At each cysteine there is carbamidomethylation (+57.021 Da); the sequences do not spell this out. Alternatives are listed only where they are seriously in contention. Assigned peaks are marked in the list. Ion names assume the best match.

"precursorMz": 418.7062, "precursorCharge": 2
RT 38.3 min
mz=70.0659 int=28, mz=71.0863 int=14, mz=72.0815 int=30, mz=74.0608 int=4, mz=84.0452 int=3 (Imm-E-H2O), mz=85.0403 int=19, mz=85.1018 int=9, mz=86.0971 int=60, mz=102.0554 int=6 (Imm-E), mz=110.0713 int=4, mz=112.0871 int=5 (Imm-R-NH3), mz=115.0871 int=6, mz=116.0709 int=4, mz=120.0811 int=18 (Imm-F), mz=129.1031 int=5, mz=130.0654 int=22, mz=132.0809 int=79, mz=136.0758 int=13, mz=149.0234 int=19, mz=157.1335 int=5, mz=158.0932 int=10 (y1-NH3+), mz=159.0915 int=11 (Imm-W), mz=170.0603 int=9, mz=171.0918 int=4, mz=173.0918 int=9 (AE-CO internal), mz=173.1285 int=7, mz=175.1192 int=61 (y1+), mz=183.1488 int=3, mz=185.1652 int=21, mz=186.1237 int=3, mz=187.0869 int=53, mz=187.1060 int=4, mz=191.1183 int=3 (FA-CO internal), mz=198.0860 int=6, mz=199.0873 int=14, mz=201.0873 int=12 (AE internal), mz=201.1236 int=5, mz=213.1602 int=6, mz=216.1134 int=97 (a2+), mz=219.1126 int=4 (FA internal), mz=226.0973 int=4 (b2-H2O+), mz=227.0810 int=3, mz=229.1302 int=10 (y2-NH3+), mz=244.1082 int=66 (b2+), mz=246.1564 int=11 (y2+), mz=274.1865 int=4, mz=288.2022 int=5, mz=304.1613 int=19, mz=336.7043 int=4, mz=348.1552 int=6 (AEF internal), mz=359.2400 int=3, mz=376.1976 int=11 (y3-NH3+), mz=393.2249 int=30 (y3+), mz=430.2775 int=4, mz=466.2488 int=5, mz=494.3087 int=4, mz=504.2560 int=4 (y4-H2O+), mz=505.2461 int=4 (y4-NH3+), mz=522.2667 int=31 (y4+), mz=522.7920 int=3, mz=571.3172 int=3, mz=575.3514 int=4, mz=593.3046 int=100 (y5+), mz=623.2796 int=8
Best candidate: GWAEFAR
P(correct): 99%
Alternatives: none close
Modified residues: none
Chemical formula: C39H53N11O10
Theoretical neutral mass: 835.3977 Da
Intensity explained: 50%
Cleavages seen: 5 of 6
Source protein: Serine--tRNA ligase (serS, Q0RNT4)
Position in protein: 157-163
Neutral mass: 835.398 Da
Order not fixed by the main ion series: G1-W2

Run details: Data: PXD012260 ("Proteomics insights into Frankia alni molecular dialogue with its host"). The sample is from Frankia alni ACN14a. Sample conditions: strain: ACN14a. Peptides were generated by digestion with trypsin. Measured on Q Exactive.